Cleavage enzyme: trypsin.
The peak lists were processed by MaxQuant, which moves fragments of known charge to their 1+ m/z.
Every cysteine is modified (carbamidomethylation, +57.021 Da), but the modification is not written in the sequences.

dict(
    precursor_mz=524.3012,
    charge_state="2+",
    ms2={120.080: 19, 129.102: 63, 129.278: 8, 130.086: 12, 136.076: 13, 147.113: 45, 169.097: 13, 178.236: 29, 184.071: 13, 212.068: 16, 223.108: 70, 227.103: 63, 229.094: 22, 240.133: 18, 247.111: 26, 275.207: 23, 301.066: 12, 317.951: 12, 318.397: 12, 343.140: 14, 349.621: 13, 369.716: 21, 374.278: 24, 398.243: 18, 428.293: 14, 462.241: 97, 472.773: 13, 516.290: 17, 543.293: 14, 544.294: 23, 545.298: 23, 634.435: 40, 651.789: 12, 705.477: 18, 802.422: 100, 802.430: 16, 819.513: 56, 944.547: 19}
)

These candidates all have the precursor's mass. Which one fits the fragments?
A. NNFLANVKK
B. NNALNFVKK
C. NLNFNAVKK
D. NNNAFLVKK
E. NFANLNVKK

The peptide is NNNAFLVKK (D).

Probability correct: 0.99
Marked peaks:
m/z 129.10: y1-H2O
m/z 819.51: y7
m/z 147.11: y1
m/z 634.44: y5
m/z 374.28: y3
m/z 275.21: y2
m/z 229.09: b2
m/z 120.08: imm F
m/z 705.48: y6
m/z 212.07: b2-NH3
m/z 343.14: b3
m/z 130.09: y1-NH3